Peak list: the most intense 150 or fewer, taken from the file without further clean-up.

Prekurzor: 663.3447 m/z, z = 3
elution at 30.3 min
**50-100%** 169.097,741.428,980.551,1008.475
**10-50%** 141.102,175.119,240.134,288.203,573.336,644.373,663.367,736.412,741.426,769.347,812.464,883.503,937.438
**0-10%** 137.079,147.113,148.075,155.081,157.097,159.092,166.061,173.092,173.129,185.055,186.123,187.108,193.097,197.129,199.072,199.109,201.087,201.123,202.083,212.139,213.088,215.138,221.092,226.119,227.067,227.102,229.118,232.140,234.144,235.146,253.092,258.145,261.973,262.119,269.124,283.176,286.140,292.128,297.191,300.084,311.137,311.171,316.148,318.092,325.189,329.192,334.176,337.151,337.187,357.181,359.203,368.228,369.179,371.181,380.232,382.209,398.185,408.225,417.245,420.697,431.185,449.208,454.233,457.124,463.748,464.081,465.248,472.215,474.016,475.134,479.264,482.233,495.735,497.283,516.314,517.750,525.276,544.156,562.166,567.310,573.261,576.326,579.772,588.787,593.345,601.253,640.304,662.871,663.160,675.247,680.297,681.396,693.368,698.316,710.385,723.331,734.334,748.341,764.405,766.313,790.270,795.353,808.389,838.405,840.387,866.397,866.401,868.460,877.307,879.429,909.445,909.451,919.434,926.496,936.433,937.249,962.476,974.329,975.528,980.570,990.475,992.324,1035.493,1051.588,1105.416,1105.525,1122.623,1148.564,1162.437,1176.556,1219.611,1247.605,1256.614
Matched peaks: 141.102: int PA-CO, 157.097: int GV, 169.097: int PA, 175.119: y1, 199.109: int EP-CO, 201.123: int VE-CO, 226.119: int PAG, 227.067: b2-H2O, 227.102: int EP, 229.118: int VE, 240.134: int APA, 286.140: int GVE, 288.203: y2, 292.128: b5-H2O^2, 311.171: int APAA, 325.189: int PAGV, 337.187: int PAPA, 408.225: int PAPAA, 417.245: y3, 454.233: int PAGVE, 465.248: int PAAPAG, 472.215: b4, 479.264: int PAAPAA, 495.735: b10-H2O^2, 516.314: y4, 567.310: int PAGVEI, 573.261: a5, 573.336: y5, 588.787: b12^2, 601.253: b5, 644.373: y6, 680.297: b6-H2O, 698.316: b6, 741.426: y7, 769.347: b7, 812.464: y8, 838.405: a8, 866.401: b8, 883.503: y9, 909.445: a9, 919.434: b9-H2O, 937.438: b9, 980.551: y10, 1008.475: b10, 1051.588: y11, 1105.525: b11, 1122.623: y12, 1148.564: a12, 1176.556: b12, 1219.611: a13, 1247.605: b13
Interpretation: EDAREPAPAAPAAPAGVEIR
Estimated probability: 99%
Also possible: none
PTMs: none; Elemental formula: C85H138N26O29; Theoretical neutral mass: 1987.0123 Da; Precursor mass error: -0.0 ppm; Backbone bonds with an ion: 16 of 19; Protein match: Dihydropyrimidinase like 3 (DPYSL3, A0A8I3PFJ6); Organism: Canis lupus; Residues whose order the peaks leave open: E1-R4

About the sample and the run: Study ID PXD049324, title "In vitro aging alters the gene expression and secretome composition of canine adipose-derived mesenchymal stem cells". Origin (species): Canis lupus familiaris. Conditions of this sample: strain: adipose-derived mesenchymal stem cells; material: secretome (conditioned culture medium); health: healthy donor; medium: serum-free DMEM low glucose, 48 h; extract: TCA/deoxycholate protein precipitation, trypsin digest. For digestion, trypsin was used. Which instrument? Q Exactive Plus.